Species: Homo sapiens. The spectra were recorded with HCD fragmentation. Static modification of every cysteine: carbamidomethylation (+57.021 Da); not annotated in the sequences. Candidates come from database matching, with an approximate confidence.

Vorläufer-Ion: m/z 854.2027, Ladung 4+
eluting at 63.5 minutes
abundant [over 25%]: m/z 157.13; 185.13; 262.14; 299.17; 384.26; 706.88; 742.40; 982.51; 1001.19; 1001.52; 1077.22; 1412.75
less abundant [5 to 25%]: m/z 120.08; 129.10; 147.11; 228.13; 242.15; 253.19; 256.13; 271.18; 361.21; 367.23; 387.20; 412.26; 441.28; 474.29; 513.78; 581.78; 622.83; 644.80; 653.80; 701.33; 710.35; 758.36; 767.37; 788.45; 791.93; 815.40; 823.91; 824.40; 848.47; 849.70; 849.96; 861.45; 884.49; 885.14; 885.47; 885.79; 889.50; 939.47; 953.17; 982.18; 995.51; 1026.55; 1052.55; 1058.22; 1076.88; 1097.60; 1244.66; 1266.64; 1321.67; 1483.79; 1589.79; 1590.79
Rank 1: ALGGLGSGFASNREELSALVAPAFAHTSQVLVDK picked at isotope +1 - 80% / ALGGLGSGFASN[Deamidated]REELSALVAPAFAHTSQVLVDK - 10%
Neutral mass: 3412.782 Da (M+1 peak)
Annotation under the best match: 157.13 [a2], 706.88 [y13^2+], 1412.75 [y13], 299.17 [b4], 1077.22 [y32^3+ isotope], 384.26 [a5], 185.13 [b2], 1001.19 [y29^3+], 742.40 [y14^2+], 262.14 [y2], 982.51 [y28^3+ isotope], 791.93 [y15^2+], 1026.55 [y9], 1076.88 [y32^3+], 228.13 [internal QV], 885.47 [y25^3+ isotope], 1483.79 [y14], 1097.60 [y10], 889.50 [y8], 147.11 [y1], 953.17 [y27^3+], 361.21 [y3], 513.78 [y9^2+], 849.70 [p-NH3^4+], 271.18 [a4], 824.40 [b17^2+ isotope], 982.18 [y28^3+], 848.47 [y16^2+], 622.83 [y11^2+], 788.45 [y7], 242.15 [b3], 474.29 [y4], 412.26 [b5], 120.08 [imm. F], 815.40 [b17-NH3^2+], 823.91 [b17^2+], 861.45 [y24^3+], 1244.66 [y11], 129.10 [y1-H2O], 387.20 [internal APAF], 885.14 [y25^3+]